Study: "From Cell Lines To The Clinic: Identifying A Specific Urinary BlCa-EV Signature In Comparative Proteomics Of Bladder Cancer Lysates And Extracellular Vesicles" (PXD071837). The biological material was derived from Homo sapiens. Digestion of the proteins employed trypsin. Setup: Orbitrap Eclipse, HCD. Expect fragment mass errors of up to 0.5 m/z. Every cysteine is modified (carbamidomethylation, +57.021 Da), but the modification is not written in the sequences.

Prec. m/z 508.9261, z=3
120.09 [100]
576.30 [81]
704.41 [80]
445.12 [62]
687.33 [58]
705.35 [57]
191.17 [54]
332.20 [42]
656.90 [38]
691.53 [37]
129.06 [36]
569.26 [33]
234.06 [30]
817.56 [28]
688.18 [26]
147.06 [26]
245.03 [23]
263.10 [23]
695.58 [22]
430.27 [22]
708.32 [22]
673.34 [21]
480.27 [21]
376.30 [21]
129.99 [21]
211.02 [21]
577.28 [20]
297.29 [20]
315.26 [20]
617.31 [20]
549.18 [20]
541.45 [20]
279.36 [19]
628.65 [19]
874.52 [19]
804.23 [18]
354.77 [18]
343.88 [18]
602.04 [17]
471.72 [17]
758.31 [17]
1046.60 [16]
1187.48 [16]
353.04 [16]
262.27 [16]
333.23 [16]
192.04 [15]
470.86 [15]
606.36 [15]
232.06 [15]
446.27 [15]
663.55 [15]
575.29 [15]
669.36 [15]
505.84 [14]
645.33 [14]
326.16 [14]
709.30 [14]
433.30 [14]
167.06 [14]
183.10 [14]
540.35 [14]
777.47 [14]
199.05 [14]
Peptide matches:
- AFNFGNGLQMLGQK: firm, 99%
Modifications: none | Chemical formula: C68H105N19O19S | Theoretical neutral mass: 1523.7555 Da | Matched intensity: 44% | Bond coverage: 8 of 13 | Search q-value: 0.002 | Measured neutral mass: 1523.756 Da | Residues the ladder does not order: A1-F4, G5-N6, G12-Q13
Peak identities: 120.09: imm. F, 576.30: y5, 704.41: y6, 445.12: y4, 687.33: y6-17, 191.17: a2, 332.20: y3, 129.06: y1-18, 817.56: y7, 688.18: y6-17 iso1, 147.06: y1, 708.32: b7, 480.27: b4, 577.28: y5 iso1, 874.52: y8, 354.77: b7^2, 446.27: y4 iso1